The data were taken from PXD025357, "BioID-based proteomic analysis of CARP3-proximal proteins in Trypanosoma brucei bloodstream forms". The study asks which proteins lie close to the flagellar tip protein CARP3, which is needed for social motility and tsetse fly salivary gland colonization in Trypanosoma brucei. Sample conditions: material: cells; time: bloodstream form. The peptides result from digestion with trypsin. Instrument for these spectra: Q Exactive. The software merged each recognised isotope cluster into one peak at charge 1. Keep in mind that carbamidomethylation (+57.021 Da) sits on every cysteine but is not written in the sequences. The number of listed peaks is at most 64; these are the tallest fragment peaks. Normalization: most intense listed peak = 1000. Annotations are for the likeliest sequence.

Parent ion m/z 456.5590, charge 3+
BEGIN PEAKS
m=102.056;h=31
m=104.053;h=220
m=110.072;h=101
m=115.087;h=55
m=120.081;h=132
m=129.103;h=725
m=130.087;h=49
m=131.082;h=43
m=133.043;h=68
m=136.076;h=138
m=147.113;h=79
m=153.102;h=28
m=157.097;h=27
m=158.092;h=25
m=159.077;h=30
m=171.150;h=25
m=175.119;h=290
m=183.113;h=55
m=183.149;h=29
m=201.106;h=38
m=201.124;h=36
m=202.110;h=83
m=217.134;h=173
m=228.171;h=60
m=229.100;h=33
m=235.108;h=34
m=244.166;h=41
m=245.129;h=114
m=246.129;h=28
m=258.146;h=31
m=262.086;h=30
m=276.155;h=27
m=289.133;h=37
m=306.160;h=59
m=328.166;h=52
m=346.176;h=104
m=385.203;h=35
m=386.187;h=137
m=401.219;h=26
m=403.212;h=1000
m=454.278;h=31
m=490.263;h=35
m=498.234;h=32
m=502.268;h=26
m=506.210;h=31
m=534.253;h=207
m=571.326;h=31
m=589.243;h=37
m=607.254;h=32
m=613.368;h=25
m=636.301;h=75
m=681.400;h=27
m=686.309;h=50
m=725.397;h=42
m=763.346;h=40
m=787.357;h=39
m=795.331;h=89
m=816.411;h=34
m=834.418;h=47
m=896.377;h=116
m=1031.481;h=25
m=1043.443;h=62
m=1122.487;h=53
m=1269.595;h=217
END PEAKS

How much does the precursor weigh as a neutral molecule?
Neutral mass: 1366.655 Da; formula: (m/z − 1.00728) × 3.

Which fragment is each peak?
  175.12 y1 +R
  306.16 y2 +M
  403.21 y3 +P
  202.11 y3++
  534.25 y4 +M
  795.33 y6 +CT
  896.38 y7 +T
  1043.44 y8 +F
  228.17 b2 +VK
  834.42 b7
  158.09 y1-NH3
  289.13 y2-NH3
  385.20 y3-H2O
  386.19 y3-NH3
  1122.49 y9-H2O
  454.28 b4-H2O
  816.41 b7-H2O
  201.11 internal MP-CO
  217.13 internal PF-CO
  229.10 internal MP
  245.13 internal PF
  262.09 internal TC
  328.17 internal PFT-H2O
  346.18 internal PFT
  506.21 internal PFTC
  607.25 internal PFTCT
  104.05 Imm-M
  120.08 Imm-F
  133.04 Imm-C(cam)

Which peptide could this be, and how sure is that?
VKPFTCTMPMR 98%

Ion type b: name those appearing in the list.
b2 and b7.

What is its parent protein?
CFA20 domain-containing protein (Tb10.70.5560, Q38C25), residues 114 to 124.

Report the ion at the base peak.
m/z 403.212 is labelled y3, which refers to the last 3 residues (PMR), charge 1+.

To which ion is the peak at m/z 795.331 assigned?
The ion y6 gives the peak at m/z 795.331; it corresponds to the last 6 residues (CTMPMR), charge 1+.